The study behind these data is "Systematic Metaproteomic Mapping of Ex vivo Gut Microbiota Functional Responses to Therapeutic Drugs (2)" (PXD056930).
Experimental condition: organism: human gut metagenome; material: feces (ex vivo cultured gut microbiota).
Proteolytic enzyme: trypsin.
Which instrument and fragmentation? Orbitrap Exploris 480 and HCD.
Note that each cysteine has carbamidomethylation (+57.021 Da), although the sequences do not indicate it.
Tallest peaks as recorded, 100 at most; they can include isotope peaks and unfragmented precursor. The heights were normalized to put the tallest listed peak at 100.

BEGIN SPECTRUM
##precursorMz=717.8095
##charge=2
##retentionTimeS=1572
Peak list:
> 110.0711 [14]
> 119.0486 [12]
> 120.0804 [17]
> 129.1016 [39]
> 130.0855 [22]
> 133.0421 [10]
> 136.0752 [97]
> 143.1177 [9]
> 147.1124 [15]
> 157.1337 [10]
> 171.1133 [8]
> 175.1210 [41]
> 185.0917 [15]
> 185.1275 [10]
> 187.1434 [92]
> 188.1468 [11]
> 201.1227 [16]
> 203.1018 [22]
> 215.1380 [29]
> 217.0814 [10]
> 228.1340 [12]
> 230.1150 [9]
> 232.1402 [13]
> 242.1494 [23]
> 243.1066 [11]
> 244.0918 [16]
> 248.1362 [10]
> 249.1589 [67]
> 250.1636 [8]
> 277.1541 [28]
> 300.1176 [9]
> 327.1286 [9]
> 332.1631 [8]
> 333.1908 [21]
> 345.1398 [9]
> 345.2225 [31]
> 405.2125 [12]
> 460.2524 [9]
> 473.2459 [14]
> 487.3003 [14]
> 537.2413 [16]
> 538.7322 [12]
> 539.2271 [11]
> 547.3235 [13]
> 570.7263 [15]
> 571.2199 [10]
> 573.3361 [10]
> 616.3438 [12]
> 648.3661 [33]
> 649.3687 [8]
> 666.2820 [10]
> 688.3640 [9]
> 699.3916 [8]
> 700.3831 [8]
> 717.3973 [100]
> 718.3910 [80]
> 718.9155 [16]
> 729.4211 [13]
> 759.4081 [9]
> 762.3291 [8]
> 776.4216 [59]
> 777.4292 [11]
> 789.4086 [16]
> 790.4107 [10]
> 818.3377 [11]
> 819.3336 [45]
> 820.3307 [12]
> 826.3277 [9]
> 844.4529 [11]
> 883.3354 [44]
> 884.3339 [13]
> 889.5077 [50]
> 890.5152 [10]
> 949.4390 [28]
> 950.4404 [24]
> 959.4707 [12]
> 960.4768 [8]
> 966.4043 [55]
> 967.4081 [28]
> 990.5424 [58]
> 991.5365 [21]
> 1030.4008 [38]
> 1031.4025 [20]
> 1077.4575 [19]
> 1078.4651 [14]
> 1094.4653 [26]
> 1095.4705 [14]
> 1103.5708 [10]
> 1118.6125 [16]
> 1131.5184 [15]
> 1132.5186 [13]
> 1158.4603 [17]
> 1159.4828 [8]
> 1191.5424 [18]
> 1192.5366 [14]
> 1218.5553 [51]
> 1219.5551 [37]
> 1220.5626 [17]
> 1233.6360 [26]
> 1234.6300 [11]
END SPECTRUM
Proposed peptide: YLQFGCEGM[+15.9949]ASR
Estimated probability: 99%
Molecular formula: C60H91N17O20S2
Theoretical neutral mass: 1433.6068 Da
Precursor mass error: -1.6 ppm
Bonds covered: 8 of 11
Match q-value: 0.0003
Neutral mass: 1433.604 Da
Annotation:
- 175.1210: y1
- 333.1908: y3
- 537.2413: y5
- 666.2820: y6
- 826.3277: y7
- 883.3354: y8
- 1030.4008: y9
- 1158.4603: y10
- 277.1541: b2
- 405.2125: b3
- 473.2459: y5-CH4SO
- 966.4043: y9-CH4SO
- 1094.4653: y10-CH4SO
- 570.7263: y10-H2O 2+
- 571.2199: y10-NH3 2+
- 249.1589: a2
- 120.0804: Imm-F
- 133.0421: Imm-C(cam)
- 136.0752: Imm-Y
- 250.1636: a2 isotope
- 884.3339: y8 isotope
- 967.4081: y9-CH4SO isotope
- 1031.4025: y9 isotope
- 1095.4705: y10-CH4SO isotope
Probable second peptide in the scan: TTDQTLQTTLTGR, 2+, precursor 718.37. Ions: b2 203.1018, y2 232.1402, y6 648.3661, y7 776.4216, y8 889.5077, y10 1118.6125, y11 1233.6360